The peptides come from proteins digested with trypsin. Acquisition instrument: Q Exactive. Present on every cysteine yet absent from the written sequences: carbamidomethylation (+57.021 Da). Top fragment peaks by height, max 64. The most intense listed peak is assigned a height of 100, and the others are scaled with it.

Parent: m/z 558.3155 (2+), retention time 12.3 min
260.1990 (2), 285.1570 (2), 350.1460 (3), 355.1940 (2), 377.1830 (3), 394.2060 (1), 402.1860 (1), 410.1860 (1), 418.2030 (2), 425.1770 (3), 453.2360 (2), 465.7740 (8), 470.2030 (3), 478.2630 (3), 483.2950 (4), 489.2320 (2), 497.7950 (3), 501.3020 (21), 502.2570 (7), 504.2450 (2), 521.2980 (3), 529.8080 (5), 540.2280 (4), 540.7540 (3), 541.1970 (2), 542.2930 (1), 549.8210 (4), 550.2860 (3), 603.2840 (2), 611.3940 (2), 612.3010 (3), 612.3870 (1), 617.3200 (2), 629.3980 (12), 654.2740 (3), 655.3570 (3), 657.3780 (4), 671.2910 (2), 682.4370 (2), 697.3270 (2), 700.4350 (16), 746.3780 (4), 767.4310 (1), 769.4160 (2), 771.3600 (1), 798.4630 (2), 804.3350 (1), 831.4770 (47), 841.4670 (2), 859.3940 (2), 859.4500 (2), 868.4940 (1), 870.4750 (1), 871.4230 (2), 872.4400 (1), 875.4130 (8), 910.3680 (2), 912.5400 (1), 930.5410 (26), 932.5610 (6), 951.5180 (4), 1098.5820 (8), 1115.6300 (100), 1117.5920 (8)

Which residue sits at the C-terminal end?
Lysine, i.e. K.

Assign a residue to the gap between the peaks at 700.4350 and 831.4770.
Taking the difference yields 131.0420, in agreement with methionine (M), residue mass 131.0405.

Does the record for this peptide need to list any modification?
No, there is none to report.

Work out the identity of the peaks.
260.20 y2; 501.30 y5; 629.40 y6; 700.44 y7; 831.48 y8; 930.54 y9; 465.77 y9 2+; 529.81 y10 2+; 285.16 b3; 769.42 b8; 483.30 y5-H2O; 611.39 y6-H2O; 682.44 y7-H2O; 912.54 y9-H2O; 521.30 y10-NH3 2+; 470.20 b5-NH3; 951.52 b10-H2O; 1115.63 p

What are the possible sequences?
GQVMAKPGSIK (almost certain, 99%)

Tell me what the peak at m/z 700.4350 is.
The peak at m/z 700.4350 is assigned to y7, which represents the last 7 residues (AKPGSIK), charge 1+.

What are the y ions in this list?
y2, y5, y6, y7, y8, y9 and y10.